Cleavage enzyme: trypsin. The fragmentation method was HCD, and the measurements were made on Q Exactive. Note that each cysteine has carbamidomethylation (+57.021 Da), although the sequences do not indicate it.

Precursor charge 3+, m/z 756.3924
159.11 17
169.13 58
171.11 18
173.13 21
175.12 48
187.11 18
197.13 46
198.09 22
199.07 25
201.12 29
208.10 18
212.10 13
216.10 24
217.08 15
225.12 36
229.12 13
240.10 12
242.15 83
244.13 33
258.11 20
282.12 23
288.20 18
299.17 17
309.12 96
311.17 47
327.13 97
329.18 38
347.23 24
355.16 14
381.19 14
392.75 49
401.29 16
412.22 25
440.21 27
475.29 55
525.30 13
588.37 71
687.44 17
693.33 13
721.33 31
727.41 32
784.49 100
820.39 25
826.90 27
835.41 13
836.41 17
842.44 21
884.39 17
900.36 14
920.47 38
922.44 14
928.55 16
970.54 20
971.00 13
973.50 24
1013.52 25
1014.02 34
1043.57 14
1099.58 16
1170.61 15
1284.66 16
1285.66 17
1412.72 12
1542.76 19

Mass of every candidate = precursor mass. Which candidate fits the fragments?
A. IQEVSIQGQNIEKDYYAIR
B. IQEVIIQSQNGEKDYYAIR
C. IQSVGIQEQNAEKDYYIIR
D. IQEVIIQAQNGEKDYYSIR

C, that is, IQSVGIQEQNAEKDYYIIR. Compare the matched b and y ions: 7 for A, 4 for B, 15 for C and 4 for D.

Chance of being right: 99%
Peak annotations: 175.12 -> y1, 225.12 -> b2-NH3, 242.15 -> b2, 244.13 -> internal SVG, 288.20 -> y2, 299.17 -> internal GIQ, 311.17 -> b3-H2O, 329.18 -> b3, 401.29 -> y3, 440.21 -> internal YYI, 727.41 -> y5, 826.90 -> y13-NH3 2+, 835.41 -> y13 2+, 842.44 -> y6, 920.47 -> y15 2+, 970.54 -> y7, 1013.52 -> y17 2+, 1014.02 -> y17 2+ isotope, 1099.58 -> y8, 1170.61 -> y9, 1284.66 -> y10, 1285.66 -> y10 isotope, 1412.72 -> y11